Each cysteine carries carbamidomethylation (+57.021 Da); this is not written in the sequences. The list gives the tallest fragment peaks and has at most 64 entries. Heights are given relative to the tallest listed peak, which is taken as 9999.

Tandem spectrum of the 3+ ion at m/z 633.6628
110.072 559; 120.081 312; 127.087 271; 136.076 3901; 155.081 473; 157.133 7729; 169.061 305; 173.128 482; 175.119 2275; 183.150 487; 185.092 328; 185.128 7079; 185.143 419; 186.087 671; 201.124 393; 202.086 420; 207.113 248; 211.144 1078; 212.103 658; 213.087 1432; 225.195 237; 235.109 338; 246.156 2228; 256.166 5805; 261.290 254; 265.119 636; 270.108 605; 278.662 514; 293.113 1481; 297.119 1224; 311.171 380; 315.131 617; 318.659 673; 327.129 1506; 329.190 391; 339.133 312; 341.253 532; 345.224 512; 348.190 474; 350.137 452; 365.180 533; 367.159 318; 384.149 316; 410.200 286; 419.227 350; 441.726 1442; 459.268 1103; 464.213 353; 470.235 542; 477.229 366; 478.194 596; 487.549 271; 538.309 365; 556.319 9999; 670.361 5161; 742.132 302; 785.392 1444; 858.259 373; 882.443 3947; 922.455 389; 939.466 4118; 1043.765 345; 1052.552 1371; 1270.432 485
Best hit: ALAIYEGQLGPDNPNVAR selected as M+1, high, 90%
Bond coverage: 12 of 17; From protein: Kinesin light chain 4 (KLC4, Q9NSK0); Protein positions: 363-380; Species: Homo sapiens; Precursor neutral mass: 1897.967 Da (M+1 peak); Order not fixed by the main ion series: A1-L2, I4-Q8
Matched peaks: 127.087 internal-GP-CO; 136.076 imm Y; 155.081 internal-GP; 157.133 a2+; 175.119 y1+; 185.092 internal-PD-CO; 185.128 b2+; 186.087 internal-GQ; 212.103 internal-NP; 213.087 internal-PD; 246.156 y2+; 256.166 b3+; 265.119 internal-YE-CO; 270.108 internal-GPD; 278.662 y5++; 293.113 internal-YE; 297.119 internal-EGQ-H2O; 311.171 internal-PNV; 315.131 internal-EGQ; 327.129 internal-PDN; 345.224 y3+; 348.190 internal-AIY; 350.137 internal-YEG; 384.149 internal-GPDN; 441.726 y8++; 459.268 y4+; 470.235 y9++; 478.194 internal-YEGQ; 556.319 y5+; 670.361 y6+; 785.392 y7+; 882.443 y8+; 939.466 y9+; 1052.552 y10+

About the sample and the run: Source species: Homo sapiens. Protease used: trypsin. The fragments were produced by HCD.